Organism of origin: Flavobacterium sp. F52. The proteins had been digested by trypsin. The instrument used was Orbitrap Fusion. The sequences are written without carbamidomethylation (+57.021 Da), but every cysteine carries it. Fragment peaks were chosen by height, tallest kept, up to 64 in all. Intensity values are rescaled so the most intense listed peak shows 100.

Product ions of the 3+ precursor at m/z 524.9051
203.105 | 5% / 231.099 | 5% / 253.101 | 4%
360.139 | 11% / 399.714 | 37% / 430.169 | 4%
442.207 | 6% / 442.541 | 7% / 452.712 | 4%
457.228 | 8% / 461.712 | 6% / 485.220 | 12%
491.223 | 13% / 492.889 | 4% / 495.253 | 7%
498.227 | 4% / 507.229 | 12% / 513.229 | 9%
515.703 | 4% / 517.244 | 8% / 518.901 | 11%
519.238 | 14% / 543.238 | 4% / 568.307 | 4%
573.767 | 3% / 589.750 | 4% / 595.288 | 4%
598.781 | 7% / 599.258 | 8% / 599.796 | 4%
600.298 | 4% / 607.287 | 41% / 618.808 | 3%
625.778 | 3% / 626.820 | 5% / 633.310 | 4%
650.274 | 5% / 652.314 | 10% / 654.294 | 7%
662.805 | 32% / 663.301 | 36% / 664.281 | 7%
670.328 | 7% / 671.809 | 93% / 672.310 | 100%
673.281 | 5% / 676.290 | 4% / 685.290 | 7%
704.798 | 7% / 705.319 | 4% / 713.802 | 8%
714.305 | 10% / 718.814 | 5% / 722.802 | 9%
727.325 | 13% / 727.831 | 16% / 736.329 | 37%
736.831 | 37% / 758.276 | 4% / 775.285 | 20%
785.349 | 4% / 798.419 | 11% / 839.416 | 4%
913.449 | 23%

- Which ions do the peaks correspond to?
  b2+ 231.099
b3+ 360.139
y7++ 399.714
internal EYH 430.169
y8++ 457.228
y12+++ 491.223
y5+ 495.253
y9-NH3++ 517.244
prec-H2O+++ 518.901
prec-H2O+++ isotope 519.238
y10++ 607.287
y11-H2O++ 662.805
y11-NH3++ 663.301
y11++ 671.809
y11++ isotope 672.310
b11-H2O++ 676.290
b11++ 685.290
b12-H2O++ 704.798
b12++ 713.802
b12++ isotope 714.305
y12-H2O++ 727.325
y12-H2O++ isotope 727.831
y12++ 736.329
y12++ isotope 736.831
b6+ 775.285
y7+ 798.419
y8+ 913.449

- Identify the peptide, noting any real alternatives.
  1. TEEYHDFRGYAGK, very strong, 99%